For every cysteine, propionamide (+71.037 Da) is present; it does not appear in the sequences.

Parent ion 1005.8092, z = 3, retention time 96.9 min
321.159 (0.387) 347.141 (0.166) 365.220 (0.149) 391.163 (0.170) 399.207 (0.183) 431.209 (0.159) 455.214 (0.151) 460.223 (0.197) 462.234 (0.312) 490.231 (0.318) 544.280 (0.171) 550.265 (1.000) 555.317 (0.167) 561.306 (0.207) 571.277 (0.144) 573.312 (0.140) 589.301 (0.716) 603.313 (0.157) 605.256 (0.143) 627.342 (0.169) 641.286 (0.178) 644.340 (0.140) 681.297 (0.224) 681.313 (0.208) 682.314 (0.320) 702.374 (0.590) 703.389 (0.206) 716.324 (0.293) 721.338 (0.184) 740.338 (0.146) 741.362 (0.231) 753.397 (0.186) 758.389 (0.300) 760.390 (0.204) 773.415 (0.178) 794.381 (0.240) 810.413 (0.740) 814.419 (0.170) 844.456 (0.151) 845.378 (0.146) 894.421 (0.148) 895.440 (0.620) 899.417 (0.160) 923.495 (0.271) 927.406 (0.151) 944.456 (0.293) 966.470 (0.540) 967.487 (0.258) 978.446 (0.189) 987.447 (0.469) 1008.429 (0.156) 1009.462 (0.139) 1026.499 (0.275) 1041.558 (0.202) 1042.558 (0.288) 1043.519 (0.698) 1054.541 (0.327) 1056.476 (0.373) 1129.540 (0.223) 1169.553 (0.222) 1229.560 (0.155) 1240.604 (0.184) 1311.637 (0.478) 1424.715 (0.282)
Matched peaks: no assignments
Peptide: unidentified

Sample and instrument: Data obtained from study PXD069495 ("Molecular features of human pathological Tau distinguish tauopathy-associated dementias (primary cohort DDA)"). The sample originates from Homo sapiens. The sample: material: cerebral cortex; clinical group: Alzheimer disease; extract: sarkosyl-insoluble fraction. Proteolysis: trypsin. Data were collected on timsTOF Pro.